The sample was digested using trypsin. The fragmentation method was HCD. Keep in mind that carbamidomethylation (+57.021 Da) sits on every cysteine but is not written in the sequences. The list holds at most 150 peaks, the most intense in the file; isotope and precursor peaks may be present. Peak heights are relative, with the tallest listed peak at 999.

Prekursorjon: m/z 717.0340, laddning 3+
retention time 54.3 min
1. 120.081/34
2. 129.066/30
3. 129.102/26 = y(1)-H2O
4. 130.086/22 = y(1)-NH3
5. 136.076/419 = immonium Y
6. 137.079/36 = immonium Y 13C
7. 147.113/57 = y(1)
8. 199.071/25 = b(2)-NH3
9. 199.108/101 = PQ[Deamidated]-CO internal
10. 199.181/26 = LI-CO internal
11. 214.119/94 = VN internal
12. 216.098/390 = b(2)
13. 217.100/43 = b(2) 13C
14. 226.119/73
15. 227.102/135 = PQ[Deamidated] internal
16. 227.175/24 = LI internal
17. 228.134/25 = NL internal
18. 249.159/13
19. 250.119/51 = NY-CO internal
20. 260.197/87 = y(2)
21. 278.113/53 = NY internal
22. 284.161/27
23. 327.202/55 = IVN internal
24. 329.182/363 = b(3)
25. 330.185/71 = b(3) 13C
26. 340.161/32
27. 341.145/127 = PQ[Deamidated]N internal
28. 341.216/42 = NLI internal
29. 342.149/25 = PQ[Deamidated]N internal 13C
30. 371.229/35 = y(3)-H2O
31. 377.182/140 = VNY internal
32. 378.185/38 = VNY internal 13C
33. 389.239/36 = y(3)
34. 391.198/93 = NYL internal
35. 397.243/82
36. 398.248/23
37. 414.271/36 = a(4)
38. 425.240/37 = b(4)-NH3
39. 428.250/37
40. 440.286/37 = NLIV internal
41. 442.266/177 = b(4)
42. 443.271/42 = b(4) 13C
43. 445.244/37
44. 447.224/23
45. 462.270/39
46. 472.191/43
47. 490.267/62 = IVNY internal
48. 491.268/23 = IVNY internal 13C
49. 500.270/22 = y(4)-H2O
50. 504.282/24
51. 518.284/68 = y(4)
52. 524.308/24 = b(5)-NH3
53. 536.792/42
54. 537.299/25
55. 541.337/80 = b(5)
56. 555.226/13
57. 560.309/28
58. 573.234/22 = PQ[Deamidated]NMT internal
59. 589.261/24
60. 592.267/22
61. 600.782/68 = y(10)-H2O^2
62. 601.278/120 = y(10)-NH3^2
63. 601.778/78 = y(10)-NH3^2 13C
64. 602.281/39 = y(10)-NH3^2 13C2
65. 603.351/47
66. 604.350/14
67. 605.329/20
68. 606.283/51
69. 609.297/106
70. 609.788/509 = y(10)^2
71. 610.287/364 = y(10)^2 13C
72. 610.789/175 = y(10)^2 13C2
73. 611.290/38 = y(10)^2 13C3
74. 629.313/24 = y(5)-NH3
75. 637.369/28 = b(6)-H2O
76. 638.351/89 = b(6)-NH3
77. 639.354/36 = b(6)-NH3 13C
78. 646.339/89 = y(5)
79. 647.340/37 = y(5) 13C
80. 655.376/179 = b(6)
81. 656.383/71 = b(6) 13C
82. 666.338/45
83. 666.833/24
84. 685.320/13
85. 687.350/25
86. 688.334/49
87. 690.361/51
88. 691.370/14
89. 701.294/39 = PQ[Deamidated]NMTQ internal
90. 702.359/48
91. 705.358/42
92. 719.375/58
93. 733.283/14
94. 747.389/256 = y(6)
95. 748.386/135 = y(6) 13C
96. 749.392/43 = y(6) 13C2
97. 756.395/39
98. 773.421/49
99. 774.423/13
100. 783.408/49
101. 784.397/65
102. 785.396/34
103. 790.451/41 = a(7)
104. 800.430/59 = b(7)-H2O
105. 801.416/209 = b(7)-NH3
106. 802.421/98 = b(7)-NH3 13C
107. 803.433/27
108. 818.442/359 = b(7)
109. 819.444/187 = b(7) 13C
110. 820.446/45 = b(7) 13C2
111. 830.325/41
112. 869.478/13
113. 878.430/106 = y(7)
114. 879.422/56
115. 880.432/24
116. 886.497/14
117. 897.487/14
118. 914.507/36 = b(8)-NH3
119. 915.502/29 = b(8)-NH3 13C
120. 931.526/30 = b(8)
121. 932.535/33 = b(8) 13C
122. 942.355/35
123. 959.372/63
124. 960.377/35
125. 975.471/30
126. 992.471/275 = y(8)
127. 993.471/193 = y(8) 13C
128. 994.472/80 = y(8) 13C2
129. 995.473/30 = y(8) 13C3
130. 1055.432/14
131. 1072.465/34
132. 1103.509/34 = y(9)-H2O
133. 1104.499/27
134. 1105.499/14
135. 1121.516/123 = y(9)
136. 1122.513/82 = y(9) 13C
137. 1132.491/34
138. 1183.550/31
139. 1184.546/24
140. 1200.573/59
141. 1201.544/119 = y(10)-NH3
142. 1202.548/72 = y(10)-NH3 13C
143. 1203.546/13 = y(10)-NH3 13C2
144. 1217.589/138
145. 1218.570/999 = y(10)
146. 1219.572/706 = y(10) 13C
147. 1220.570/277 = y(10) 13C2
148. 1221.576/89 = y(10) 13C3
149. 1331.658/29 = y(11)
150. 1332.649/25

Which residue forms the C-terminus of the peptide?
Lysine (K).

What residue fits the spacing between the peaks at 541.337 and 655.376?
Gap 114.039: asparagine (N), residue mass 114.043.

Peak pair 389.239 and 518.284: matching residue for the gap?
Gap of 129.045 observed, consistent with residue mass 129.043 for glutamate (E).

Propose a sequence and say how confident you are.
TNLIVNYLPQ[Deamidated]NMTQEELK
Match confidence: firm
Alternatives: none close

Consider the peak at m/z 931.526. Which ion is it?
The ion observed at m/z 931.526 is b(8). It represents the first 8 residues (TNLIVNYL), charge 1+.

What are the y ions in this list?
y1, y2, y3, y4, y5, y6, y7, y8, y9, y10 and y11.

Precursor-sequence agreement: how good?
The deviation from the calculated m/z of 717.0330 is +1.3 ppm.